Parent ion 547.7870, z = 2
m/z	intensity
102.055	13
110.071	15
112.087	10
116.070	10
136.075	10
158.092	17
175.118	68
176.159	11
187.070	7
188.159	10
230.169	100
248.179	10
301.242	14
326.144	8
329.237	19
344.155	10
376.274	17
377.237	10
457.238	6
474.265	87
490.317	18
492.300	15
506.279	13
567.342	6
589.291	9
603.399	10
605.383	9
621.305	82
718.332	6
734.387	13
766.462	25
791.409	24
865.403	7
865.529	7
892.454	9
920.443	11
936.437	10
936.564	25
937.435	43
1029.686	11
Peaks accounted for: 175.118 is y1+ +R, 474.265 is y4+ +LGE, 589.291 is y5+ +D, 718.332 is y6+ +E, 377.237 is b1+ +[+229.1629]-F, 506.279 is b2+ +E, 621.305 is b3+ +D, 734.387 is b4+ +L, 791.409 is b5+ +G, 920.443 is b6+ +E, 158.092 is y1-NH3+, 344.155 is y3-NH3+, 457.238 is y4-NH3+, 892.454 is a6+, 187.070 is int GE, 102.055 is imm E, 112.087 is imm R-NH3, 230.169 is tag ion
Best hit: [+229.1629]-FEDLGER (0.99)
Modified residues: a TMT 6/10/11-plex tag on the N-terminus | Monoisotopic mass: 1093.5607 Da | Explained intensity: 61% | Taxon: Nematostella vectensis

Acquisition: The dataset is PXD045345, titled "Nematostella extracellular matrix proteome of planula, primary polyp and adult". The sample originates from Nematostella vectensis. Sample details: material: decellularized mesoglea (extracellular matrix). Digestion was done with trypsin. Which instrument? Q Exactive.